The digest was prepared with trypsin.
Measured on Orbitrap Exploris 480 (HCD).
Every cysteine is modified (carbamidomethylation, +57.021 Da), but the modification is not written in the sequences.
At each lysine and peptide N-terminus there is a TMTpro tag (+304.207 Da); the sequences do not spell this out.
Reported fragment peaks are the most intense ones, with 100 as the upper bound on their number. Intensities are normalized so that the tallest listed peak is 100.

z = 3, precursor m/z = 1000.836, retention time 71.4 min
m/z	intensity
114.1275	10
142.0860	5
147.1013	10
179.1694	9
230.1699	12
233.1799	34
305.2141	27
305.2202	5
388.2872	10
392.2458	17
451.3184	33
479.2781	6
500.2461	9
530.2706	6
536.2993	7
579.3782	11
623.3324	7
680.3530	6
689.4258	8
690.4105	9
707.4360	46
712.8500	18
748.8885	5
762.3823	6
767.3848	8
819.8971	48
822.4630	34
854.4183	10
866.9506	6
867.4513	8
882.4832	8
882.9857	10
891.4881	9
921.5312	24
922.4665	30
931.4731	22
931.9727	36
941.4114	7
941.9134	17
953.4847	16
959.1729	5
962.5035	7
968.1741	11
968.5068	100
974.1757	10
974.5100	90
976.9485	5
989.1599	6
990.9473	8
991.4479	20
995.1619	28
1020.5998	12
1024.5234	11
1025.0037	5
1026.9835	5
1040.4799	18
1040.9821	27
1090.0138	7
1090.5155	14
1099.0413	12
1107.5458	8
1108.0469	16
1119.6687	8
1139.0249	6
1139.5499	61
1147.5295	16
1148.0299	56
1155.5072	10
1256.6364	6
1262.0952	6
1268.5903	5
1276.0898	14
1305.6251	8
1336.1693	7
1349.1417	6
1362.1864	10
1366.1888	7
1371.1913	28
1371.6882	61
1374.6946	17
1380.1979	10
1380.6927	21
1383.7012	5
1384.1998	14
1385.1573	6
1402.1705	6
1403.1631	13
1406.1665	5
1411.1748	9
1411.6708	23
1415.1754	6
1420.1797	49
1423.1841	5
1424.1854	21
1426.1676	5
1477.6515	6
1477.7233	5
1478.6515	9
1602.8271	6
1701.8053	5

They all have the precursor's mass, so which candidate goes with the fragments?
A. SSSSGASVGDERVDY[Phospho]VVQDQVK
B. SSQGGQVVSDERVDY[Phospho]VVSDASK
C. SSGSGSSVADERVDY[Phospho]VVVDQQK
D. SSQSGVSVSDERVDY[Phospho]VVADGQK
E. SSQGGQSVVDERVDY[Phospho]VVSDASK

Chosen: C (SSGSGSSVADERVDY[Phospho]VVVDQQK). Matched b and y ions stand at 18 for A, 5 for B, 29 for C, 12 for D and 4 for E.

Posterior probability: 0.99
Explained peaks: 305.2141 [whole tag], 392.2458 [b1], 451.3184 [y1], 479.2781 [b2], 500.2461 [int. DERV], 536.2993 [b3], 579.3782 [y2], 623.3324 [b4], 680.3530 [b5], 689.4258 [y3-18], 690.4105 [y3-17], 707.4360 [y3], 712.8500 [b12^2], 762.3823 [b13^2], 767.3848 [b6], 819.8971 [b14^2], 822.4630 [y4], 854.4183 [b7], 866.9506 [y11^2], 867.4513 [y11^2+i], 921.5312 [y5], 922.4665 [y12-18^2], 931.4731 [y12^2], 931.9727 [y12^2+i], 941.4114 [b15^2], 953.4847 [b8], 968.1741 [prec-98^3], 990.9473 [b16^2], 995.1619 [prec-17^3], 1020.5998 [y6], 1024.5234 [b9], 1040.4799 [b17^2], 1040.9821 [b17^2+i], 1090.0138 [b18^2], 1090.5155 [b18^2+i], 1119.6687 [y7], 1139.0249 [b19-17^2], 1139.5499 [b10], 1147.5295 [b19^2], 1268.5903 [b11], 1477.7233 [y9]